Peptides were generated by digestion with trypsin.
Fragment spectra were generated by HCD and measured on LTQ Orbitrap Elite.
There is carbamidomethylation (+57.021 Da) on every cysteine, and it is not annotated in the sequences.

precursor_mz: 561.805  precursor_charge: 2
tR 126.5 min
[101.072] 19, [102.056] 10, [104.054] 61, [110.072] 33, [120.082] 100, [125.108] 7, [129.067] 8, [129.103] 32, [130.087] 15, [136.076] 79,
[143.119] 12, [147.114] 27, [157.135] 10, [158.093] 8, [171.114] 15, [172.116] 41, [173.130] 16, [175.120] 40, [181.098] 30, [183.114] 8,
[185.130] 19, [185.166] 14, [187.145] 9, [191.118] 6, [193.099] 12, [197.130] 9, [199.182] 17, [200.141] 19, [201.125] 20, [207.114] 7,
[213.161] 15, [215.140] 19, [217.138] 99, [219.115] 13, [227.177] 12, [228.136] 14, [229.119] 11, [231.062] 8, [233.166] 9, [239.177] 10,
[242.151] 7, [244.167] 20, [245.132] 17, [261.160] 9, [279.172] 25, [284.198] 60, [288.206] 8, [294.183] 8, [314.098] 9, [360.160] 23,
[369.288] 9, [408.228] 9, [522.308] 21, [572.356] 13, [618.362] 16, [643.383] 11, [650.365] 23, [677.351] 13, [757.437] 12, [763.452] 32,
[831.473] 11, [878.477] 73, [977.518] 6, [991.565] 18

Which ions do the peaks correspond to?
y1+ = 175.12; y2+ = 288.21; y4+ = 522.31; y5+ = 650.37; y6+ = 763.45; y7+ = 878.48; y8+ = 991.57; b2+ = 245.13; b3+ = 360.16; y1-NH3+ = 158.09; a2+ = 217.14; imm. Q = 101.07; imm. M = 104.05; imm. F = 120.08

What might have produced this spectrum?
- MLDLQSFIR (prob. 99%)